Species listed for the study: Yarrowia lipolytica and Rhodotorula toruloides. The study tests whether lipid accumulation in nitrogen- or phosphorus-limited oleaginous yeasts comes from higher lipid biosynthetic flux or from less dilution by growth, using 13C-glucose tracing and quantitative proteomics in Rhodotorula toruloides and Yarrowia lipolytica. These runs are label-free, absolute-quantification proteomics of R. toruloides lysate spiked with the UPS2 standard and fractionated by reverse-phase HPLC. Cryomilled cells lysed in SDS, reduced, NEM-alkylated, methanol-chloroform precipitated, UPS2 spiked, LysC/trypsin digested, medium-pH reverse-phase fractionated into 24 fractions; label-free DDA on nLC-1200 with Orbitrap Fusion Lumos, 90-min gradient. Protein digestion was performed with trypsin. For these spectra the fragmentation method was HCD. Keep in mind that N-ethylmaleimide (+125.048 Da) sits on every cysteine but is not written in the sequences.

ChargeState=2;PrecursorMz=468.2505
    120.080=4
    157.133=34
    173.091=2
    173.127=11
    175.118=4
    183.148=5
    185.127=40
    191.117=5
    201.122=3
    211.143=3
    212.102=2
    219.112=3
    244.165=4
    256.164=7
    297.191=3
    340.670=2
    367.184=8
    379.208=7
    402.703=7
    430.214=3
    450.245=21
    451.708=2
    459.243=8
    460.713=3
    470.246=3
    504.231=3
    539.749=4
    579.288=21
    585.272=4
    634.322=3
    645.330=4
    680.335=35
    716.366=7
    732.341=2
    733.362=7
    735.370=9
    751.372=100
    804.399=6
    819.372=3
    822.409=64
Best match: IAATEAGFR - near certain, 99%
Modified residues: none; Monoisotopic mass: 934.4872 Da; Precursor mass error: -0.8 ppm; Bond coverage: 7 of 8; Precursor neutral mass: 934.486 Da
Peak identities: F immonium 120.080, a2 157.133, internal-AT 173.091, y1 175.118, b2 185.127, b3 256.164, y6 2+ 340.670, y7-H2O 2+ 367.184, y3 379.208, y8-H2O 2+ 402.703, y4 450.245, prec-H2O 2+ 459.243, y5 579.288, y6 680.335, y7-H2O 733.362, y7 751.372, y8-H2O 804.399, y8 822.409